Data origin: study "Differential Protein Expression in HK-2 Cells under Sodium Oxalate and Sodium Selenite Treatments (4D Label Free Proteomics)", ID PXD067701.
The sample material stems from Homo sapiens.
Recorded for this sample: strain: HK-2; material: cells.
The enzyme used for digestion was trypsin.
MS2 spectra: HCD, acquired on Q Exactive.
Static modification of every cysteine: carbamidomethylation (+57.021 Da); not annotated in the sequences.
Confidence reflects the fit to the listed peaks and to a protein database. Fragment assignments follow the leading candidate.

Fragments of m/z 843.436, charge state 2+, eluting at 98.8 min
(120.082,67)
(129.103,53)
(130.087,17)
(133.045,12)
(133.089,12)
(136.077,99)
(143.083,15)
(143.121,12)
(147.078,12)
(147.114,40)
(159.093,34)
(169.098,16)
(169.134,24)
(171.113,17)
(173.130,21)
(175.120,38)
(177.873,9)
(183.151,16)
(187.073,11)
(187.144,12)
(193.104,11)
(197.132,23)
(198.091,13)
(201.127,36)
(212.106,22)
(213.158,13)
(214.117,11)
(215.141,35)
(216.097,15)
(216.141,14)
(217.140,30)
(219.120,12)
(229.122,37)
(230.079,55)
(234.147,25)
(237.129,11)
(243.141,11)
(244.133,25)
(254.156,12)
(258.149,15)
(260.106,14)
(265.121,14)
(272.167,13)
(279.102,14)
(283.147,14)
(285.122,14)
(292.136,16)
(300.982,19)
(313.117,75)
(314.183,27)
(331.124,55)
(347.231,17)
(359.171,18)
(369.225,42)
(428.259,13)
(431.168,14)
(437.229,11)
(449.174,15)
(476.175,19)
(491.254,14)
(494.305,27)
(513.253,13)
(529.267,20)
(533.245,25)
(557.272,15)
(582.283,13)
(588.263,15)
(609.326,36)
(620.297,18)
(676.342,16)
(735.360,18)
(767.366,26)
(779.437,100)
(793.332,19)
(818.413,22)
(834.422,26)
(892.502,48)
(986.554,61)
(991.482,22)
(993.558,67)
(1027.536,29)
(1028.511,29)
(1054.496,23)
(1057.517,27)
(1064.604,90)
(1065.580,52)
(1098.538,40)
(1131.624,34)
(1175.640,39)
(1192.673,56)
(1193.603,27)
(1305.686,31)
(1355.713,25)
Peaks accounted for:
mz,ion
147.114,y1 +K
234.147,y2 +S
347.231,y3 +L
494.305,y4 +F
609.326,y5 +D
779.437,y7 +GI
892.502,y8 +I
993.558,y9 +T
1064.604,y10 +A
1192.673,y11 +Q
1355.713,y12 +Y
230.079,b2 +DN
331.124,b3 +T
129.103,y1-H2O
130.087,y1-NH3
1175.640,y11-NH3
313.117,b3-H2O
476.175,b4-H2O
834.422,precursor-H2O^2
120.082,imm. F
136.077,imm. Y
Ranked matches:
- DNTYQATIGIDFLSK	confident, 99%
Mods: none
Chemical formula: C75H116N18O26
Explained intensity: 41%
Cleavages seen: 12 of 14
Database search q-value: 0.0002
Neutral mass: 1684.857 Da
Specificity: one end was not made by the enzyme
Residues the ladder does not order: D1-N2, G9-I10